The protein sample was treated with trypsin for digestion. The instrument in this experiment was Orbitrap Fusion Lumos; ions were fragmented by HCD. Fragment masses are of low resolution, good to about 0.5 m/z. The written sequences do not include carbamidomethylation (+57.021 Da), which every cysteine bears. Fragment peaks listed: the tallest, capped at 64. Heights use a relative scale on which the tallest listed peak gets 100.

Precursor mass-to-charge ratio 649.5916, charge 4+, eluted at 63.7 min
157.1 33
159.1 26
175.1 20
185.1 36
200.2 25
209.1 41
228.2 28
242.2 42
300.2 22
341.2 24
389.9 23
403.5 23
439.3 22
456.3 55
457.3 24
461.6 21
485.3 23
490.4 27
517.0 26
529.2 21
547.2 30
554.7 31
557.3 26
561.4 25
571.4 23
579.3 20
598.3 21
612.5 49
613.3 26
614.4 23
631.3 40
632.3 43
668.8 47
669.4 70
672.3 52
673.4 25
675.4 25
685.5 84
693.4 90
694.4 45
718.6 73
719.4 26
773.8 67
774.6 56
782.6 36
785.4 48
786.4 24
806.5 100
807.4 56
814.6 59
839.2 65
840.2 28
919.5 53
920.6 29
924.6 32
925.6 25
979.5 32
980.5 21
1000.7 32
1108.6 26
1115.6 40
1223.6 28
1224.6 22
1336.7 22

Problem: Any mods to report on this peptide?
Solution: No, none to report.

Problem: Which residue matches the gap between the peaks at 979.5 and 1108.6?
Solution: The residue mass of glutamate (E) is 129.0, which matches the gap of 129.1.

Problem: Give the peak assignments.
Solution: y1 175.1; y3^2+ 185.1; y4 456.3; y5 571.4; y6 672.3; y7 785.4; y9 979.5; y9^2+ 490.4; y10 1108.6; y11 1223.6; y11^2+ 612.5; y12 1336.7; y12^2+ 668.8; y13^2+ 718.6; y14^2+ 782.6; y15^2+ 839.2; b2 209.1; b6 579.3; b7 693.4; b8 806.5; b9 919.5; b10^2+ 517.0; y1-18 157.1; y4-17 439.3; b6-18 561.4; b7-18 675.4; y6 isotope 673.4; b7 isotope 694.4; y7 isotope 786.4; b8 isotope 807.4; b9 isotope 920.6; y9 isotope 980.5; y11 isotope 1224.6

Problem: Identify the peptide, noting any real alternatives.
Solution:
#1 AHPSVSNILLQVLDEGHLTDSHGR (prob. 99%)